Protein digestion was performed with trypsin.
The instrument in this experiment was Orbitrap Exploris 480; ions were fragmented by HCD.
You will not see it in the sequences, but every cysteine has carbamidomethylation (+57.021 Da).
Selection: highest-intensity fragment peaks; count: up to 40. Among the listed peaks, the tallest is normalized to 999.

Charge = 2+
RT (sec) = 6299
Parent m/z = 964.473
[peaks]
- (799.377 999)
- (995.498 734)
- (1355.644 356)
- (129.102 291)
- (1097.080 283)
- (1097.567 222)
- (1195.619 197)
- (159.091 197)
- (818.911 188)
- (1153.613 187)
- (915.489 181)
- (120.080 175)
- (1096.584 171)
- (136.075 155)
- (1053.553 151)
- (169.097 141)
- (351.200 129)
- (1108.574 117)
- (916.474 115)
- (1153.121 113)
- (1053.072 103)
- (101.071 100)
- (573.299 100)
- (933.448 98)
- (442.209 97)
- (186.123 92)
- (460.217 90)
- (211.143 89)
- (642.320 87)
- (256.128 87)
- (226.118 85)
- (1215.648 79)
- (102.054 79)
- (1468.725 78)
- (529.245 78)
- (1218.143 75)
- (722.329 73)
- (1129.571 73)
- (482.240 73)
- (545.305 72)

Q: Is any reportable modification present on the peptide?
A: No modifications to list.

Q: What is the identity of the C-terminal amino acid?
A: K, lysine.

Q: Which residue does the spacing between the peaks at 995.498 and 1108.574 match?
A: Delta = 113.076; match: leucine or isoleucine (L/I) (residue mass 113.084).

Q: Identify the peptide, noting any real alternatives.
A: GFSPAICSLPVPGYMFGK, probability 0.99

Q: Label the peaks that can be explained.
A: Imm-F = 120.08, y1-H2O = 129.10, Imm-Y = 136.08, internal PA = 169.10, y2-H2O = 186.12, internal LP = 211.14, internal SPA = 256.13, y3 = 351.20, b5-H2O = 442.21, b5 = 460.22, y4 = 482.24, internal PAICS = 529.25, a6 = 545.31, b6 = 573.30, y7 = 799.38, y15(2+) = 818.91, b9 = 933.45, y9 = 995.50, y10 = 1108.57, b11 = 1129.57, y11 = 1195.62, y12 = 1355.64, y13 = 1468.73